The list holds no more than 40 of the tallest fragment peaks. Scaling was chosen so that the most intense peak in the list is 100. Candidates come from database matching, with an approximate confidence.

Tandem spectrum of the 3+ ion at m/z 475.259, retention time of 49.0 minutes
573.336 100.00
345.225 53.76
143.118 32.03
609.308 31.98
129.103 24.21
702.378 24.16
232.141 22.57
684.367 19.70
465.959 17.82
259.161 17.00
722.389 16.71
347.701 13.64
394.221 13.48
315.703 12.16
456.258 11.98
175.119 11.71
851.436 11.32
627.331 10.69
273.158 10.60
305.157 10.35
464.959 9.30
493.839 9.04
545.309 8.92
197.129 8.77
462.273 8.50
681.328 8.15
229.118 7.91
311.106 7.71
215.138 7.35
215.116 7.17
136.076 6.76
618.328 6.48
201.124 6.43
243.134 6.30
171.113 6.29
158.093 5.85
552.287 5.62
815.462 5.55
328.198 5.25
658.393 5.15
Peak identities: 175.12 y1 +R | 232.14 y2 +G | 345.23 y3 +I | 573.34 y5 +VE | 702.38 y6 +E | 815.46 y7 +L | 627.33 y10++ +KYM[+15.9949] | 171.11 b2 +GL | 462.27 b4 +KY | 609.31 b5 +M[+15.9949] | 305.16 b5++ | 722.39 b6 +L | 851.44 b7 +E | 158.09 y1-NH3 | 215.12 y2-NH3 | 328.20 y3-NH3 | 456.26 y4-H2O | 684.37 y6-H2O | 618.33 y10-H2O++ | 545.31 b5-CH4SO | 658.39 b6-CH4SO | 143.12 a2 | 201.12 int(EV-CO) | 215.14 int(LE-CO) | 229.12 int(EV) | 243.13 int(LE) | 311.11 int(YM[+15.9949]) | 552.29 int(LKYM[+15.9949]) | 136.08 immonium Y
Leading candidate: GLKYM[+15.9949]LEVEIGR
How sure: 99%
Chemical formula: C63H106N16O19S
Share of listed intensity explained: 76%
Protein's organism: Homo sapiens
Measured neutral mass: 1422.755 Da
Order not shown by the fragments: G1-L2, K3-Y4, V8-E9

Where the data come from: The sample was obtained from Homo sapiens. The proteins underwent trypsin digestion. The spectra were recorded with HCD fragmentation.